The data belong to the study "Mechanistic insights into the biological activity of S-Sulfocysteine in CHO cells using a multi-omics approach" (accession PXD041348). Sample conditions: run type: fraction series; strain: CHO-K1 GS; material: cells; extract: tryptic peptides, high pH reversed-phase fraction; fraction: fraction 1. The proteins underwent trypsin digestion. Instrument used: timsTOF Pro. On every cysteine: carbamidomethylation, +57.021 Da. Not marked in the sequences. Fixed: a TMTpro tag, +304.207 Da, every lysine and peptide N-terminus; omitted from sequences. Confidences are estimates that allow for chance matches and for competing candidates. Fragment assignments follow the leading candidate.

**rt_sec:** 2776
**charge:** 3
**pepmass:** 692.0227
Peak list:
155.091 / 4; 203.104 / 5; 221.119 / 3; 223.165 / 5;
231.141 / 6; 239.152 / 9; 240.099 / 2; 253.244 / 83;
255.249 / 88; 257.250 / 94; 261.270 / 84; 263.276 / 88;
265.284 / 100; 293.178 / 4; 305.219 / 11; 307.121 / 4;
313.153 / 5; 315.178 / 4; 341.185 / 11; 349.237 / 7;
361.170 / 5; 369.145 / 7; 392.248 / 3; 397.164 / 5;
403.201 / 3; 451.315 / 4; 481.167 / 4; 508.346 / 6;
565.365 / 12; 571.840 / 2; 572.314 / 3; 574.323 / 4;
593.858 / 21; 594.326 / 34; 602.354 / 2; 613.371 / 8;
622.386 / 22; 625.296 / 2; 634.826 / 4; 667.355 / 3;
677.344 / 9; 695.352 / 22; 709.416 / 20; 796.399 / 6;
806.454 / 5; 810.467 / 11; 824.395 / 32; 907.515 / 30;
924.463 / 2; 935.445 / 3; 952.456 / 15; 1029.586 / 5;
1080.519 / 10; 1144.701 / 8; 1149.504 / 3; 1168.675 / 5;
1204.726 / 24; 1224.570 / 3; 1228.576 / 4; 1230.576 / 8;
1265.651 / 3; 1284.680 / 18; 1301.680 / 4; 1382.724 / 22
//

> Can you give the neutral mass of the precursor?
Multiplying (m/z − 1.00728) by 3 gives a neutral mass of 2073.046 Da.

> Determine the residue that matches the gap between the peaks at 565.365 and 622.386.
The peaks are 57.021 apart, matching glycine (G) with residue mass 57.021.

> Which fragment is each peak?
mz,ion
451.315,y1
508.346,y2
565.365,y3
622.386,y4
709.416,y5
810.467,y6
907.515,y7
392.248,b1
695.352,b4
824.395,b5
952.456,b6
1080.519,b7
677.344,b4-H2O
935.445,b6-NH3
667.355,a4
796.399,a5
924.463,a6

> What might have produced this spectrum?
SSDTEQQSPTSGGGK
Confidence: 99%

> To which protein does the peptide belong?
Eukaryotic translation initiation factor 4B (Eif4b, G3IH96), residues 502 to 516.